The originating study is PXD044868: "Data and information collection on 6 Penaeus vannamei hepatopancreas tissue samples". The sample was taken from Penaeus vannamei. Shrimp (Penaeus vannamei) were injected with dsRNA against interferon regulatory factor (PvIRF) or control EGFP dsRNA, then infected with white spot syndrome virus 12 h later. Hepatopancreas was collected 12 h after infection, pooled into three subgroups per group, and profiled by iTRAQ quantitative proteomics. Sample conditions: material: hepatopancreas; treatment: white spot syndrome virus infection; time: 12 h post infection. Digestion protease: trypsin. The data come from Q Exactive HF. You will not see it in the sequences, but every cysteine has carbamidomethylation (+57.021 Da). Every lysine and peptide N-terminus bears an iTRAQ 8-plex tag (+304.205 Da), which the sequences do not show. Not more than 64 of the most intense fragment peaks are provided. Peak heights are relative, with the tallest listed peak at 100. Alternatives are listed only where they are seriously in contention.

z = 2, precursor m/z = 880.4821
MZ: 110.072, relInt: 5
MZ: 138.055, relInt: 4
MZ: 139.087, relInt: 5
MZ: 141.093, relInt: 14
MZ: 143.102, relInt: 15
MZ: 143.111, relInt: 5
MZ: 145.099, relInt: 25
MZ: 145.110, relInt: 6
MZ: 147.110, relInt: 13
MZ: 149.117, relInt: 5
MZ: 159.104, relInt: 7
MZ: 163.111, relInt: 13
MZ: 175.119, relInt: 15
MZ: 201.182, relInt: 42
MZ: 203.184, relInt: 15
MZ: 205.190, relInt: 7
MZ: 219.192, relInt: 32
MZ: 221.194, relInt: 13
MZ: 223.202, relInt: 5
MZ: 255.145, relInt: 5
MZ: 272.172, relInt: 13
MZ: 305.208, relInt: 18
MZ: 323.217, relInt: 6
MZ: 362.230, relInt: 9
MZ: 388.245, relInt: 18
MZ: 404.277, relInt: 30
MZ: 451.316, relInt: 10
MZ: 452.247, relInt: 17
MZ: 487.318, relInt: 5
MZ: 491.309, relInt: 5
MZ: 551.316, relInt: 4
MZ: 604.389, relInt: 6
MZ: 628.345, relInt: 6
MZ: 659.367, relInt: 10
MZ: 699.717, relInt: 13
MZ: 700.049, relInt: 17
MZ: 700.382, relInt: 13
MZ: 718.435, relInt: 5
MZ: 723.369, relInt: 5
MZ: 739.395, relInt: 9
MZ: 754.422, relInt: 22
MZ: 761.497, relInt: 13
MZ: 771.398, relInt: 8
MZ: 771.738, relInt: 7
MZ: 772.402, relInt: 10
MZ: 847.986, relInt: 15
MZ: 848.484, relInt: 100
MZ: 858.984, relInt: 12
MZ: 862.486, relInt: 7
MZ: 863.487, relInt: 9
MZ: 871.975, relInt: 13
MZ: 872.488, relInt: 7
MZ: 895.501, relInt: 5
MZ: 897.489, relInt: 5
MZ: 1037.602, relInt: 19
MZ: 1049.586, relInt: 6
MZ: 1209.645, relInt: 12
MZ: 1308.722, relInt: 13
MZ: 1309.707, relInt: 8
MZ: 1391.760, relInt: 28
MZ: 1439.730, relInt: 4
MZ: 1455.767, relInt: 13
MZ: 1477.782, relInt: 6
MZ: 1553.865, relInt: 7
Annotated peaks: 175.119 -> y1, 255.145 -> y2-NH3, 272.172 -> y2, 452.247 -> b1, 487.318 -> b2-CH4SO, 551.316 -> b2, 659.367 -> b4-CH4SO, 723.369 -> b4, 761.497 -> y4, 848.484 -> parent-CH4SO(2+), 871.975 -> parent-NH3(2+), 1037.602 -> y6, 1209.645 -> y8, 1308.722 -> y9
Plausible peptides:
* M[Oxidation]VGDFEGKPR, almost certain, 99%
Molecular formula: C63[13C]14H126N20[15N]2O22S
Monoisotopic mass: 1758.9548 Da
Share of listed intensity explained: 30%